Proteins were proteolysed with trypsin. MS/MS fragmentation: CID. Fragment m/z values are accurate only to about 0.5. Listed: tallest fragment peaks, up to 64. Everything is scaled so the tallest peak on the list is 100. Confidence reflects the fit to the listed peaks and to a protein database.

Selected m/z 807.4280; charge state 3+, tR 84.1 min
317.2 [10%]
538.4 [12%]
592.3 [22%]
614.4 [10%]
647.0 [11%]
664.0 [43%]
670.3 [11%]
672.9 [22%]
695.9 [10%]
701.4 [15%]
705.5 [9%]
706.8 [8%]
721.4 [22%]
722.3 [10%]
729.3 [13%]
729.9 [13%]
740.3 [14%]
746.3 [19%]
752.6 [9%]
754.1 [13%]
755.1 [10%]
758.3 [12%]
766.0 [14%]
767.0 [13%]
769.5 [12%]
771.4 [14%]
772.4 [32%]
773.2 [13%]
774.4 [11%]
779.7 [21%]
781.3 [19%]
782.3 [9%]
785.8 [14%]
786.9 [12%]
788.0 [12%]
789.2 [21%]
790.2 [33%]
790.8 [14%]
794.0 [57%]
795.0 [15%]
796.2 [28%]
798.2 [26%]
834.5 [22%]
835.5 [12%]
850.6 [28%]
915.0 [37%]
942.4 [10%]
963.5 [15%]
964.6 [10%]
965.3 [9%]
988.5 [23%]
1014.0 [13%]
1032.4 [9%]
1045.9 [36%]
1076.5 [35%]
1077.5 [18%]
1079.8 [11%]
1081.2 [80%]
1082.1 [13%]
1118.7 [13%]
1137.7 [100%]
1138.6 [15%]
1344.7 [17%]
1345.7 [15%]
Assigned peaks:
  317.2 y(3)
  592.3 y(5)
  721.4 y(6)
  834.5 y(7)
  963.5 y(8)
  1076.5 y(9)
  942.4 y(16)++
  1118.7 y(20)++
  538.4 b(6)
  701.4 b(7)
  1344.7 b(13)
  672.9 b(13)++
  729.3 b(14)++
  794.0 b(15)++
  850.6 b(16)++
  915.0 b(17)++
  988.5 b(18)++
  1081.2 b(20)++
  1137.7 b(21)++
  614.4 b(12)-H2O++
  664.0 b(13)-H2O++
  722.3 y(6) M+1
  835.5 y(7) M+1
  964.6 y(8) M+1
  1077.5 y(9) M+1
  1345.7 b(13) M+1
Ranking:
1. IAPAGQYSLQDTVLELEFQGIK [90%]
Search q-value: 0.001; Termini: one end was not made by the enzyme; Residues whose order the peaks leave open: I1-A2, P3-Q6, S8-V13